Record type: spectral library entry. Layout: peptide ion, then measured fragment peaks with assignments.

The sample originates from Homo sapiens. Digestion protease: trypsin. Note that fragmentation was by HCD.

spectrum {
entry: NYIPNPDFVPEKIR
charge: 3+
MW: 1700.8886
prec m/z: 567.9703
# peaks
#1 Mz: 110.0714 y: 11
#2 Mz: 120.0807 y: 30 label: F immonium
#3 Mz: 129.1021 y: 20
#4 Mz: 130.0654 y: 8
#5 Mz: 136.0754 y: 42 label: Y immonium
#6 Mz: 146.0596 y: 8
#7 Mz: 147.1119 y: 7
#8 Mz: 159.0912 y: 6
#9 Mz: 167.0811 y: 15
#10 Mz: 175.1186 y: 16 label: y1
#11 Mz: 183.1486 y: 5
#12 Mz: 184.1077 y: 17 label: internal PN-CO
#13 Mz: 212.1024 y: 63 label: internal PN
#14 Mz: 213.0858 y: 12 label: internal PD
#15 Mz: 216.0975 y: 13
#16 Mz: 226.1181 y: 16
#17 Mz: 233.0915 y: 14
#18 Mz: 250.1178 y: 100 label: a2
#19 Mz: 278.1133 y: 45 label: b2
#20 Mz: 321.6993 y: 9 label: y5(2+)
#21 Mz: 360.1550 y: 16 label: internal PDF
#22 Mz: 373.1841 y: 5 label: b3-H2O
#23 Mz: 391.1961 y: 31 label: b3
#24 Mz: 416.2959 y: 7 label: y3
#25 Mz: 424.1815 y: 6 label: internal PNPD
#26 Mz: 431.2278 y: 8
#27 Mz: 459.2224 y: 6 label: internal PDFV
#28 Mz: 550.8071 y: 46 label: y9(2+)
#29 Mz: 607.8262 y: 10 label: y10(2+)
#30 Mz: 642.3928 y: 70 label: y5
#31 Mz: 656.3549 y: 22 label: y11(2+)
#32 Mz: 693.3655 y: 11
#33 Mz: 712.8978 y: 8 label: y12(2+)
#34 Mz: 741.4593 y: 16 label: y6
#35 Mz: 806.4518 y: 7
#36 Mz: 861.4069 y: 5
#37 Mz: 888.5305 y: 21 label: y7
#38 Mz: 1003.5508 y: 7 label: y8
#39 Mz: 1100.6064 y: 65 label: y9
#40 Mz: 1214.6436 y: 6 label: y10
}
Confidence: confident

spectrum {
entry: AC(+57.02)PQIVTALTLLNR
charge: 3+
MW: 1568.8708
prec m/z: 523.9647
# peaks
#1 Mz: 101.0599 y: 8
#2 Mz: 101.0713 y: 17 label: Q immonium
#3 Mz: 102.0552 y: 21
#4 Mz: 110.0714 y: 20
#5 Mz: 115.0868 y: 22
#6 Mz: 120.0810 y: 100
#7 Mz: 123.0806 y: 31
#8 Mz: 129.1019 y: 42
#9 Mz: 130.0863 y: 9
#10 Mz: 136.0758 y: 26
#11 Mz: 147.1128 y: 23
#12 Mz: 175.1188 y: 49 label: y1
#13 Mz: 183.1127 y: 9
#14 Mz: 185.1646 y: 17
#15 Mz: 187.1436 y: 30 label: internal LT-CO
#16 Mz: 204.0806 y: 17 label: a2
#17 Mz: 215.0478 y: 24
#18 Mz: 215.1395 y: 22 label: internal LT
#19 Mz: 226.1182 y: 70 label: internal PQ
#20 Mz: 232.0742 y: 38 label: b2
#21 Mz: 235.1080 y: 9
#22 Mz: 289.1610 y: 10 label: y2
#23 Mz: 339.2031 y: 34 label: internal PQI
#24 Mz: 376.6893 y: 9
#25 Mz: 402.2459 y: 62 label: y3
#26 Mz: 423.2704 y: 10
#27 Mz: 438.2726 y: 17 label: internal PQIV
#28 Mz: 457.1827 y: 23 label: b4
#29 Mz: 515.3293 y: 25 label: y4
#30 Mz: 521.3022 y: 16
#31 Mz: 570.2648 y: 22 label: b5
#32 Mz: 616.3781 y: 82 label: y5
#33 Mz: 624.3053 y: 7
#34 Mz: 686.3793 y: 7
#35 Mz: 729.4639 y: 28 label: y6
#36 Mz: 800.4867 y: 20 label: y7
#37 Mz: 883.5333 y: 7 label: y8-H2O
#38 Mz: 901.5465 y: 34 label: y8
#39 Mz: 1000.6044 y: 10 label: y9
#40 Mz: 1113.6852 y: 7 label: y10
}
Confidence: confident

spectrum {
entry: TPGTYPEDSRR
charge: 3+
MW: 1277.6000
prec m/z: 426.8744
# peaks
#1 Mz: 101.0716 y: 6
#2 Mz: 102.0556 y: 7 label: E immonium
#3 Mz: 110.0718 y: 16
#4 Mz: 112.0874 y: 8 label: R-NH3 immonium
#5 Mz: 120.0812 y: 16
#6 Mz: 127.0869 y: 9 label: internal PG-CO
#7 Mz: 129.1026 y: 13
#8 Mz: 130.0866 y: 7
#9 Mz: 136.0760 y: 35 label: Y immonium
#10 Mz: 137.1167 y: 10
#11 Mz: 147.1131 y: 10
#12 Mz: 155.0818 y: 10 label: internal PG
#13 Mz: 155.1273 y: 8
#14 Mz: 166.0866 y: 7
#15 Mz: 171.1132 y: 18 label: a2
#16 Mz: 175.1192 y: 28 label: y1
#17 Mz: 183.0767 y: 7
#18 Mz: 185.1276 y: 14
#19 Mz: 199.1080 y: 7 label: b2
#20 Mz: 204.2249 y: 12
#21 Mz: 204.2310 y: 12
#22 Mz: 209.6300 y: 57 label: y3(2+)
#23 Mz: 263.6581 y: 9
#24 Mz: 327.6824 y: 8
#25 Mz: 342.1300 y: 7 label: internal PED
#26 Mz: 371.6773 y: 7 label: y6-NH3(2+)
#27 Mz: 380.1908 y: 33 label: y6(2+)
#28 Mz: 387.1882 y: 8
#29 Mz: 393.1916 y: 36 label: y10(3+)
#30 Mz: 404.2146 y: 5
#31 Mz: 418.2522 y: 7 label: y3
#32 Mz: 461.7226 y: 16 label: y7(2+)
#33 Mz: 512.2465 y: 19 label: y8(2+)
#34 Mz: 531.7523 y: 13 label: y9-H2O(2+)
#35 Mz: 540.7576 y: 100 label: y9(2+)
#36 Mz: 589.2839 y: 20 label: y10(2+)
#37 Mz: 598.3322 y: 7
#38 Mz: 654.3578 y: 27
#39 Mz: 742.3489 y: 6 label: y6-NH3
#40 Mz: 759.3773 y: 8 label: y6
}
Confidence: confident

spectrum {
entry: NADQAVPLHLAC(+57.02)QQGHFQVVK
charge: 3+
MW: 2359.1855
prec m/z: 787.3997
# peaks
#1 Mz: 110.0712 y: 10 label: H immonium
#2 Mz: 141.0659 y: 10
#3 Mz: 147.1128 y: 9 label: y1
#4 Mz: 158.0926 y: 34 label: a2
#5 Mz: 186.0875 y: 34 label: b2
#6 Mz: 214.1188 y: 23
#7 Mz: 231.1451 y: 8
#8 Mz: 243.1088 y: 15
#9 Mz: 244.0931 y: 18
#10 Mz: 246.1818 y: 8 label: y2
#11 Mz: 251.1505 y: 8
#12 Mz: 284.0880 y: 8 label: b3-NH3
#13 Mz: 301.1153 y: 13 label: b3
#14 Mz: 315.1302 y: 24 label: internal ADQ
#15 Mz: 342.1771 y: 15
#16 Mz: 348.2029 y: 17 label: internal PLH
#17 Mz: 396.1513 y: 9
#18 Mz: 429.1722 y: 9 label: b4
#19 Mz: 461.2858 y: 8 label: internal PLHL
#20 Mz: 473.3087 y: 9 label: y4
#21 Mz: 500.2101 y: 16 label: b5
#22 Mz: 658.3636 y: 12
#23 Mz: 671.3576 y: 19
#24 Mz: 709.3413 y: 14
#25 Mz: 757.4326 y: 13 label: y6
#26 Mz: 758.4323 y: 14
#27 Mz: 758.8774 y: 13
#28 Mz: 776.3978 y: 14 label: y13(2+)
#29 Mz: 808.4120 y: 8
#30 Mz: 814.4621 y: 8 label: y7
#31 Mz: 828.4697 y: 13
#32 Mz: 829.4727 y: 17
#33 Mz: 881.4635 y: 24 label: y15(2+)
#34 Mz: 976.5364 y: 13
#35 Mz: 1063.5713 y: 17
#36 Mz: 1134.6055 y: 15
#37 Mz: 1230.6370 y: 20
#38 Mz: 1231.6635 y: 100
#39 Mz: 1301.6438 y: 18 label: y11
#40 Mz: 1414.7303 y: 14 label: y12
}
Confidence: probable

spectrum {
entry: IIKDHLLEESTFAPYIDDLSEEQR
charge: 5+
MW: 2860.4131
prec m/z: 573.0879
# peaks
#1 Mz: 120.0807 y: 77 label: F immonium
#2 Mz: 136.0755 y: 15 label: Y immonium
#3 Mz: 175.1186 y: 17 label: y1
#4 Mz: 189.0866 y: 10 label: internal ST
#5 Mz: 199.1801 y: 47 label: a2
#6 Mz: 217.0815 y: 10 label: internal ES
#7 Mz: 227.1747 y: 20 label: b2
#8 Mz: 233.1278 y: 50 label: internal PY-CO
#9 Mz: 249.1590 y: 10
#10 Mz: 261.1227 y: 48 label: internal PY
#11 Mz: 286.1490 y: 10 label: y2-NH3
#12 Mz: 303.1768 y: 38 label: y2
#13 Mz: 324.6501 y: 9 label: y5(2+)
#14 Mz: 344.1443 y: 11 label: internal IDD
#15 Mz: 374.2066 y: 11 label: internal PYI
#16 Mz: 432.2191 y: 57 label: y3
#17 Mz: 489.2337 y: 22 label: internal PYID
#18 Mz: 543.2505 y: 10 label: y4-H2O
#19 Mz: 546.3073 y: 12 label: b9(2+)
#20 Mz: 561.2614 y: 64 label: y4
#21 Mz: 571.3190 y: 13
#22 Mz: 604.2598 y: 44 label: internal PYIDD
#23 Mz: 622.3346 y: 21
#24 Mz: 630.2825 y: 11 label: y5-H2O
#25 Mz: 631.3483 y: 27
#26 Mz: 640.3468 y: 17 label: b11(2+)
#27 Mz: 648.2928 y: 100 label: y5
#28 Mz: 682.8156 y: 21 label: y11(2+)
#29 Mz: 704.8736 y: 12 label: b12-H2O(2+)
#30 Mz: 713.8800 y: 12 label: b12(2+)
#31 Mz: 720.4391 y: 9 label: b6
#32 Mz: 731.3779 y: 8
#33 Mz: 749.3994 y: 22 label: b13(2+)
#34 Mz: 761.3771 y: 17 label: y6
#35 Mz: 865.4482 y: 8
#36 Mz: 876.4028 y: 14 label: y7
#37 Mz: 879.4583 y: 8 label: b15(2+)
#38 Mz: 991.4310 y: 33 label: y8
#39 Mz: 1104.5137 y: 25 label: y9
#40 Mz: 1267.5804 y: 10 label: y10
}
Confidence: confident